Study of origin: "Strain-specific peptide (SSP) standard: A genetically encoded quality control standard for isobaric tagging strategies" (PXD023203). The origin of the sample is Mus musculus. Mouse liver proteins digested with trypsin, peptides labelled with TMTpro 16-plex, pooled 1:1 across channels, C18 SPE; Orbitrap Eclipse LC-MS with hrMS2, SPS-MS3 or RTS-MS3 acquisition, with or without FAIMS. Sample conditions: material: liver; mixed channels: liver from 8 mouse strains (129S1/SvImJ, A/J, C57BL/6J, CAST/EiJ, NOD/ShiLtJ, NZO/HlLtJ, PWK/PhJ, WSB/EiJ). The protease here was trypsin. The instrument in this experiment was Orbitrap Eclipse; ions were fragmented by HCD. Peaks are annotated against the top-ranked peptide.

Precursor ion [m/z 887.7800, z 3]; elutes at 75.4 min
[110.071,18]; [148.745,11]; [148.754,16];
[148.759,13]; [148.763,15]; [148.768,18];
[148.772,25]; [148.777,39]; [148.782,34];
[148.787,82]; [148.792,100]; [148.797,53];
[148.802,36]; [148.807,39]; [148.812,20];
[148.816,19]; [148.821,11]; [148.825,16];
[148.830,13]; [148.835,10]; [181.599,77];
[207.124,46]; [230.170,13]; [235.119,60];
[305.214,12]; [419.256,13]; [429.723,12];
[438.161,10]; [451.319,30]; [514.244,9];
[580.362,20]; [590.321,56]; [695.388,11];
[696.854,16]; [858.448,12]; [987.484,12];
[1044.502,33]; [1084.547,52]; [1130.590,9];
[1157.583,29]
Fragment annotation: 110.071: imm(H), 305.214: intact tag, 419.256: b1, 451.319: y1, 580.362: y2, 590.321: b3, 695.388: y3, 987.484: b7, 1044.502: b8, 1084.547: y6, 1157.583: b9
Candidate sequences:
1) [TMTpro]-NGNPNGEGLPHWPEYDEK[TMTpro] - fairly high, 90%
PTMs: a TMTpro tag on the N-terminus and a TMTpro tag on K18
Theoretical neutral mass: 2660.3116 Da
Error: +2.5 ppm
Precursor neutral mass: 2660.318 Da
Stretches of unproven order: G2-N3, P4-E7, P10-W12, P13-Y15